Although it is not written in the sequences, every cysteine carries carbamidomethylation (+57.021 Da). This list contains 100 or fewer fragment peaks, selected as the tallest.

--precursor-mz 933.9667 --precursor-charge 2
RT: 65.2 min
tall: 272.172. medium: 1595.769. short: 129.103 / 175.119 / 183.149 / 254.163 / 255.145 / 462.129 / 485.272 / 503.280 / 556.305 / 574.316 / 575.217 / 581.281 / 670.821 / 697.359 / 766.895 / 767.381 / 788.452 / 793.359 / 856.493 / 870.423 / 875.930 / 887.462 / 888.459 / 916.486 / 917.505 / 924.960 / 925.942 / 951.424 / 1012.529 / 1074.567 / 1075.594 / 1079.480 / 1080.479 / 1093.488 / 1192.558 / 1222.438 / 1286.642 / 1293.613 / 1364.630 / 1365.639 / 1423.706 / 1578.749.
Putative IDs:
  KSSTVATLQGTPDHGDPR 0.99
Modified residues: none; Molecular formula: C77H127N25O29; Bond coverage: 10 of 17; From protein: Mitotic interactor and substrate of PLK1 (MISP, Q8IVT2); Position in protein: 154-171; Taxon: Homo sapiens; Order not shown by the fragments: K1-V5, G10-T11, P12-D13, G15-D16
Fragment matches:
  175.119 y1
  255.145 y2-17
  272.172 y2
  485.272 b5-18
  503.280 b5
  556.305 b6-18
  574.316 b6
  581.281 y5
  788.452 b8
  793.359 y7
  924.960 p-18(2+)
  951.424 y9
  1074.567 b11
  1079.480 y10
  1080.479 y10 13C
  1192.558 y11
  1286.642 b13
  1293.613 y12
  1364.630 y13
  1365.639 y13 13C
  1423.706 b14
  1578.749 b16-17
  1595.769 b16

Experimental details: This sample is of Homo sapiens origin. Recorded for this sample: material: cell line; strain: PEO1. Protease for the digest: trypsin. Dissociation method: HCD.